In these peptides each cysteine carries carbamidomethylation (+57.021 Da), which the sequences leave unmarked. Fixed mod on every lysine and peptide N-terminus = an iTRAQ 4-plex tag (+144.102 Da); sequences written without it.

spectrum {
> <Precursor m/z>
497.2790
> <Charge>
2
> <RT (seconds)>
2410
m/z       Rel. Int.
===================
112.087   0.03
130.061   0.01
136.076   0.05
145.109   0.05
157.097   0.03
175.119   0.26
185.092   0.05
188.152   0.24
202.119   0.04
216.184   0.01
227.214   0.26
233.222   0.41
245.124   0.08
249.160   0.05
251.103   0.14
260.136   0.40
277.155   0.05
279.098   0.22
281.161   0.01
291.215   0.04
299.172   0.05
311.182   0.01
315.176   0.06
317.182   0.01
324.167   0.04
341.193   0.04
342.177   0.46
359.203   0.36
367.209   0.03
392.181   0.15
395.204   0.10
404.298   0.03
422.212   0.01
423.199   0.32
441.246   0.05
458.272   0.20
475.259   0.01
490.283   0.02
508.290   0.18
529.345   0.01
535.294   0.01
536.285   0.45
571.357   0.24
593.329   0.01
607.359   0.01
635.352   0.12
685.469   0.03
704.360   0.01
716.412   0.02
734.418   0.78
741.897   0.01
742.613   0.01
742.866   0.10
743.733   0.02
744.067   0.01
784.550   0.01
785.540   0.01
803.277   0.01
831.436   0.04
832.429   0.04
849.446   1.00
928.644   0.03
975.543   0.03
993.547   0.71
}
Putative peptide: DYLVPSR - 0.99
Elemental formula: C42[13C]3H72N11[15N]O13
Precursor error: +2.2 ppm
Share of listed intensity explained: 61%
Protein's organism: Neisseria gonorrhoeae
Residues whose order the peaks leave open: P5-S6
Peak identities: y1 (175.119); y3 (359.203); y4 (458.272); y5 (571.357); y6 (734.418); b1 (260.136); b2 (423.199); b3 (536.285); b4 (635.352); y2-NH3 (245.124); y3-H2O (341.193); y3-NH3 (342.177); y4-NH3 (441.246); y6-H2O (716.412); a2 (395.204); a3 (508.290); a4 (607.359); parent (993.547); int(PS-CO) (157.097); int(PS) (185.092); int(YL-CO) (249.160); int(YL) (277.155); Imm-R-NH3 (112.087); Imm-Y (136.076); whole tag (145.109)

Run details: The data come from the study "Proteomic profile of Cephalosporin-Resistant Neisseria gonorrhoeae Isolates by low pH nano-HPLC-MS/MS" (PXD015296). The analysed material came from Neisseria gonorrhoeae. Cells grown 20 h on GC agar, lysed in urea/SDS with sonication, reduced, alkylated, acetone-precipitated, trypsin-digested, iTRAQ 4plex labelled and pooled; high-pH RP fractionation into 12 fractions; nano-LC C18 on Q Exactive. Sample details: material: cells; medium: GC agar; time: 20 h growth; extract: whole-cell lysate, tryptic peptides; itraq channels: reference strain ATCC 49226 (114) and three cephalosporin-resistant clinical isolates (115, 116, 117). The protease used was trypsin. The spectra were recorded on Q Exactive.